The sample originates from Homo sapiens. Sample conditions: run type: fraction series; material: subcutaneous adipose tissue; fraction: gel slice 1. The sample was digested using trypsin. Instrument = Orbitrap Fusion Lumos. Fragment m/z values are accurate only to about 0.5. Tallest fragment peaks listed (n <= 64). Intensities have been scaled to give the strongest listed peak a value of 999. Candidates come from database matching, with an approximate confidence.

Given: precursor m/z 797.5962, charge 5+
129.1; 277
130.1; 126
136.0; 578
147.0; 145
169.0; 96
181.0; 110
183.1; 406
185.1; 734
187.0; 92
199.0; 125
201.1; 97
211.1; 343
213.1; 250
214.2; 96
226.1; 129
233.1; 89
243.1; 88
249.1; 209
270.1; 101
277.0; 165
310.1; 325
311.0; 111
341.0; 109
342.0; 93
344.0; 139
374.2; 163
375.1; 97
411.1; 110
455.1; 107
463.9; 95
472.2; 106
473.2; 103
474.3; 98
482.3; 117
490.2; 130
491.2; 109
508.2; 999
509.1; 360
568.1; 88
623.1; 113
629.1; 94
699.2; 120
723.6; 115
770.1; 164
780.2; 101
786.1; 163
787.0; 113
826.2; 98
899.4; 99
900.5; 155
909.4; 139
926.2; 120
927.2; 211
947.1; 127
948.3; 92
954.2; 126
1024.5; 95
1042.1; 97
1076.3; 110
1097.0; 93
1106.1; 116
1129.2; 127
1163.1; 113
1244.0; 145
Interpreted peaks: {"136.0": "imm. Y", "147.0": "y1", "185.1": "a2", "213.1": "b2", "310.1": "y2", "341.0": "b3", "411.1": "y3", "463.9": "b9++", "490.2": "y4-H2O", "508.2": "y4", "509.1": "y4 iso1", "623.1": "y5", "899.4": "y7", "909.4": "b9-NH3", "1106.1": "y18++", "1244.0": "y20++"}
Proposed sequence: VLQN(+0.98)GGDKLETMPLYLEDDIRPDIKDDIYDPTYK (75%)
Neutral mass: 3982.945 Da